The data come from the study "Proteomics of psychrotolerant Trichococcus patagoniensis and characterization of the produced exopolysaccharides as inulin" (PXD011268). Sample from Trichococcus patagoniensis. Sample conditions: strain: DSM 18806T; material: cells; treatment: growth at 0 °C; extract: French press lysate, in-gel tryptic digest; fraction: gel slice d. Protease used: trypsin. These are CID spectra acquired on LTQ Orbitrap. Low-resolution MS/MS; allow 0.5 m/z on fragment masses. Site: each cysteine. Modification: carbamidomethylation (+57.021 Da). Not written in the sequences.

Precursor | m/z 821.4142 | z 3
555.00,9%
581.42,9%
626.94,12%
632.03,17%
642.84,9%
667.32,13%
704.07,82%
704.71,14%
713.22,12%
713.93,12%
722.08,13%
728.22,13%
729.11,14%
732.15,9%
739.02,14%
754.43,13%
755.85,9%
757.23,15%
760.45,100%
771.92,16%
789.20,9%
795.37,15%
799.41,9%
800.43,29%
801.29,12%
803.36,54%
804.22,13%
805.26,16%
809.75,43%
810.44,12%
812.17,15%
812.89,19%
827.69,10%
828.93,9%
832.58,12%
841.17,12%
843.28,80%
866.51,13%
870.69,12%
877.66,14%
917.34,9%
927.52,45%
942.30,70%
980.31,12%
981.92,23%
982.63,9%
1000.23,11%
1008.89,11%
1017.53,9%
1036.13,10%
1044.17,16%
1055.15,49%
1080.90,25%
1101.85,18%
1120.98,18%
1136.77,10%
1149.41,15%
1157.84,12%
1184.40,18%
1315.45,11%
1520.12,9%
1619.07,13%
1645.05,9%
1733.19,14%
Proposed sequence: QLYGTVSECAANILVNPADAEVK [90%]
Mods: only the fixed ones
Calculated monoisotopic mass: 2461.2159 Da
Matched intensity: 39%
Bonds covered: 8 of 22
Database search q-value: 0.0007
Organism: Trichococcus patagoniensis
Observed mass: 2461.221 Da
Residues whose order the peaks leave open: Q1-C9, A10-I13, A18-D19, E21-K23
Annotated peaks:
- y6, 632.03
- b13²⁺, 704.07
- y14²⁺, 713.22
- y7, 729.11
- b7-NH3, 732.15
- b14²⁺, 760.45
- b15²⁺, 810.44
- y8, 843.28
- y9, 942.30
- b19²⁺, 1008.89
- b20²⁺, 1044.17
- y10, 1055.15
- b22-H2O²⁺, 1149.41